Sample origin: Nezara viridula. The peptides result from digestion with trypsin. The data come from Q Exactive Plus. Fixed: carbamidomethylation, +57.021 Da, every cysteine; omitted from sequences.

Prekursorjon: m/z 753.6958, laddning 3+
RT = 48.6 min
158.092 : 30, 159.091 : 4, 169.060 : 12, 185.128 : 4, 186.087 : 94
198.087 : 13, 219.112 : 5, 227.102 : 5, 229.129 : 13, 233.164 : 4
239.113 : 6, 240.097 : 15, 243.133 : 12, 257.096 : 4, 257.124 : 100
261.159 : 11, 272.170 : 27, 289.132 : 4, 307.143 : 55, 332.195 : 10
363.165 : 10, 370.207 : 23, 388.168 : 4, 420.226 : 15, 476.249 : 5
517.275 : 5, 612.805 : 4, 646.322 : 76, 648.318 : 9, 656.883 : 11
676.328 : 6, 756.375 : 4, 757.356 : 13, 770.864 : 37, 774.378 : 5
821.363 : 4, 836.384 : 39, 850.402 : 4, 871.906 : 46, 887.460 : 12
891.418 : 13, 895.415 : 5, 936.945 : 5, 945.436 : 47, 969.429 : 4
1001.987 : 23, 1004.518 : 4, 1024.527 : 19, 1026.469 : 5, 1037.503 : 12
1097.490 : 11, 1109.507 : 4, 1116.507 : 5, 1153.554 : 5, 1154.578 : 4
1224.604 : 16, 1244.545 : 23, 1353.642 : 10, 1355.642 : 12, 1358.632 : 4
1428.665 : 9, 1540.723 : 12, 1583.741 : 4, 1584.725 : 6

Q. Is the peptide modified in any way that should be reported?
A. No reportable modification.

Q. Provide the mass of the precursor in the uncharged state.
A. In daltons, 2258.066, from (m/z − 1.00728) × 3.

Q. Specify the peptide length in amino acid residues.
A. Peptide length = 20 residues.

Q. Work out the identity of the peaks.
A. 307.143: y2, 420.226: y3, 646.322: y5, 774.378: y6, 887.460: y7, 1024.527: y8, 1153.554: y9, 1224.604: y10, 612.805: y10²⁺, 1355.642: y11, 1540.723: y13, 770.864: y13²⁺, 836.384: y14²⁺, 871.906: y15²⁺, 945.436: y16²⁺, 1001.987: y17²⁺, 1037.503: y18²⁺, 186.087: b2, 257.124: b3, 370.207: b4, 517.275: b5, 289.132: y2-H2O, 756.375: y6-H2O, 757.356: y6-NH3, 169.060: b2-NH3, 239.113: b3-H2O, 240.097: b3-NH3, 158.092: a2, 229.129: a3, 185.128: internal AL, 219.112: internal FA, 227.102: internal PE, 233.164: internal LF-CO, 243.133: internal EI, 261.159: internal LF, 332.195: internal ALF

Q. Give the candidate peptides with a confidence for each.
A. NAALFAMGQMAEHLQPEICK, probability 0.99

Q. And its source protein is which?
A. Importin N-terminal domain-containing protein (NEZAVI_LOCUS1864, A0A9P0H2X1), residues 405 to 424.